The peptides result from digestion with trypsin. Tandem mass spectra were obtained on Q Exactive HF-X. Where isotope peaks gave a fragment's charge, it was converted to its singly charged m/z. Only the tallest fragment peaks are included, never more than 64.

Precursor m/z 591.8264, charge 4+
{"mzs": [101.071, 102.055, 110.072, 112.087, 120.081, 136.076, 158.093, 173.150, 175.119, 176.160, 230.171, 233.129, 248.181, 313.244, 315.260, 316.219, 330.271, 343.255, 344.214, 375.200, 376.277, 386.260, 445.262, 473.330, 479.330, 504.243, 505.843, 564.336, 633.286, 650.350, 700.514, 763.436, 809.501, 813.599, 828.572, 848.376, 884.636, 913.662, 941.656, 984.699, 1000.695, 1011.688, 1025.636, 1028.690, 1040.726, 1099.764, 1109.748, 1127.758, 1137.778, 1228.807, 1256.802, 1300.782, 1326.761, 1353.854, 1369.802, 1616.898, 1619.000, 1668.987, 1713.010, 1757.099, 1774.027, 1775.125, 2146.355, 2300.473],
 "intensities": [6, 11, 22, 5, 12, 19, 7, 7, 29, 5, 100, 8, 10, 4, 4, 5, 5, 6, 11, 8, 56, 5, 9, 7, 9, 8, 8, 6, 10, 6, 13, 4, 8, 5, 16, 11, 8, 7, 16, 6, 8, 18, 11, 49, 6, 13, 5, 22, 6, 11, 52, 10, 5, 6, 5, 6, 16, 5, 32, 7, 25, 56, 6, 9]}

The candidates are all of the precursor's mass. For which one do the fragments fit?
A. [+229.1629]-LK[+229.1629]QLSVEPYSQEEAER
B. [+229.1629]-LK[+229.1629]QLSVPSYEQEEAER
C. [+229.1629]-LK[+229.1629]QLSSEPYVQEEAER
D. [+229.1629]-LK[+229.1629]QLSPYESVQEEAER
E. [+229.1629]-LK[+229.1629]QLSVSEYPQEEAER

(A)
For the b and y ions, the match counts are 13 for A, 10 for B, 9 for C, 9 for D and 10 for E.

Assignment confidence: confident
Ion assignments: 101.07 immonium Q | 102.06 immonium E | 112.09 immonium R-NH3 | 136.08 immonium Y | 158.09 y1-NH3 | 175.12 y1 | 230.17 cleaved tag | 315.26 a1 | 343.26 b1 | 375.20 y3 | 504.24 y4 | 505.84 b5-H2O^2 | 633.29 y5 | 700.51 b2 | 828.57 b3 | 848.38 y7 | 913.66 a4 | 941.66 b4 | 1000.70 a5 | 1028.69 b5 | 1099.76 a6 | 1109.75 b6-H2O | 1127.76 b6 | 1228.81 a7 | 1256.80 b7 | 1353.85 b8